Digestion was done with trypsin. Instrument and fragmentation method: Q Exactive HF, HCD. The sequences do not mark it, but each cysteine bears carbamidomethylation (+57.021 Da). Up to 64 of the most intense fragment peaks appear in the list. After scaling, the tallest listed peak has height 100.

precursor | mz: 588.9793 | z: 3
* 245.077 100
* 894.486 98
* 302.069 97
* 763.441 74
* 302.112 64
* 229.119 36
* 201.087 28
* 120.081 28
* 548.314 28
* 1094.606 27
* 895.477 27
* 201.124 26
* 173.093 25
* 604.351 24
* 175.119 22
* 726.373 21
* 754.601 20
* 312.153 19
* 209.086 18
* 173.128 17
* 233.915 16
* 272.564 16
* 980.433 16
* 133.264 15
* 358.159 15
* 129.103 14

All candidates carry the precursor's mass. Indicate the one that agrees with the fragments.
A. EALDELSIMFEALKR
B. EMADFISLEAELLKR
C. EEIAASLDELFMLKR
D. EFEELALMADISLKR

A, sequence EALDELSIMFEALKR. Number of matched b and y ions: 7 for A, 1 for B, 1 for C and 1 for D.

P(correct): 99%
Assigned peaks: 175.12 = y1; 763.44 = y6; 894.49 = y7; 1094.61 = y9; 604.35 = y10^2; 726.37 = y12^2; 201.09 = b2; 173.09 = a2; 358.16 = internal LDE; 120.08 = Imm-F